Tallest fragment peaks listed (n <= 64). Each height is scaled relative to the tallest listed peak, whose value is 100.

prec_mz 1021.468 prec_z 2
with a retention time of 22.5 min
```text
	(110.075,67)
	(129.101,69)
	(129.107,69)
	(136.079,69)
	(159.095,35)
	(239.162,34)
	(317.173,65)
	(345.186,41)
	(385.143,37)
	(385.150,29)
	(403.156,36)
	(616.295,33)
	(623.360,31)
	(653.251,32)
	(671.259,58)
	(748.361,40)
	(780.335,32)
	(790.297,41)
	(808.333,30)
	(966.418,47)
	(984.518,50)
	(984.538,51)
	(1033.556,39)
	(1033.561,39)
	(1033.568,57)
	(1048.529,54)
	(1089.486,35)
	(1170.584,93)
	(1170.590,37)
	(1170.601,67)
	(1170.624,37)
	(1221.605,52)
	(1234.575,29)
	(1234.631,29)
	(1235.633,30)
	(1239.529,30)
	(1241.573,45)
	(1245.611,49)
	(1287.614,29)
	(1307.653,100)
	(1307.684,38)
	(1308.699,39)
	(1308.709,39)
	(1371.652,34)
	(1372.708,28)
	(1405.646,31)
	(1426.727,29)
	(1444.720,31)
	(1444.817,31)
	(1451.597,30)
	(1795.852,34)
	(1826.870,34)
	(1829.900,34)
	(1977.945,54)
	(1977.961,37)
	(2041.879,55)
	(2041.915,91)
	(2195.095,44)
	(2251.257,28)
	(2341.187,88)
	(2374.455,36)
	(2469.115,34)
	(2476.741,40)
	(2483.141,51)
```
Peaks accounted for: 1048.529: y8+, 1234.631: y9+ +W, 1371.652: y10+ +H, 403.156: b3+ +ESW, 671.259: b5+ +MH, 808.333: b6+ +H, 984.518: y8-CH4SO+, 1170.601: y9-CH4SO+, 1307.653: y10-CH4SO+, 1444.720: y11-CH4SO+, 385.150: b3-H2O+, 653.251: b5-H2O+, 790.297: b6-H2O+, 1089.486: b8-H2O+, 780.335: a6+, 2041.915: parent+, 1235.633: y9+ 13C
Putative peptide: ESWMHHWLLFEM[Oxidation]SRH
Confidence: 0.90
Molecular formula: C93H128N26O23S2; Theoretical neutral mass: 2040.9087 Da; Explained intensity: 27%; Bond coverage: 4 of 14; From protein: HLA class II histocompatibility antigen gamma chain (CD74, P04233); Species: Homo sapiens; Neutral mass: 2040.921 Da; Residues whose order the peaks leave open: E1-W3, M4-H5, L8-H15

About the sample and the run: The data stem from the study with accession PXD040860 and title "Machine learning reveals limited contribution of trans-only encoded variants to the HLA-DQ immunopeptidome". Species sampled: Homo sapiens. Conditions of this sample: run type: fraction series; strain: IHW09004; material: HLA-homozygous B lymphoblastoid cells; medium: RPMI with 15% fetal bovine serum and sodium pyruvate; extract: HLA-DQ-bound peptides (SPVL3 antibody affinity eluate); fraction: RP-HPLC fraction 25. The peptides were analyzed without enzymatic digestion. Measurements were performed with TripleTOF 5600 as the instrument.